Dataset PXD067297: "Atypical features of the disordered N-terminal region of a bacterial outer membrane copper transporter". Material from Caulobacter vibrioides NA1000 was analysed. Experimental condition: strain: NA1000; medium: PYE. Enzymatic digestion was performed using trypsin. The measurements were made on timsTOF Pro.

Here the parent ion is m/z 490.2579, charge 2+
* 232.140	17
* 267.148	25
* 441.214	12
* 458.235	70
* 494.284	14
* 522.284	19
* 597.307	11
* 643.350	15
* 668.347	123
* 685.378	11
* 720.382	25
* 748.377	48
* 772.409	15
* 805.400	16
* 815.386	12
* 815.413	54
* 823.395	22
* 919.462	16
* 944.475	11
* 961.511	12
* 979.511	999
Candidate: FFARPEGR
Confidence: 99%
Modified residues: none
Chemical formula: C45H66N14O11
Monoisotopic mass: 978.5035 Da
Precursor mass error: -2.3 ppm
Intensity explained: 93%
Cleavages seen: 4 of 7
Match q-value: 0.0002
Organism: Caulobacter vibrioides
Neutral mass: 978.501 Da
Order not fixed by the main ion series: A3-R4, P5-E6
Peak identities:
* 232.140 = y2+
* 458.235 = y4+
* 685.378 = y6+
* 522.284 = b4+
* 748.377 = b6+
* 805.400 = b7+
* 441.214 = y4-NH3+
* 597.307 = y5-NH3+
* 668.347 = y6-NH3+
* 815.413 = y7-NH3+
* 267.148 = a2+
* 494.284 = a4+
* 720.382 = a6+
* 979.511 = precursor+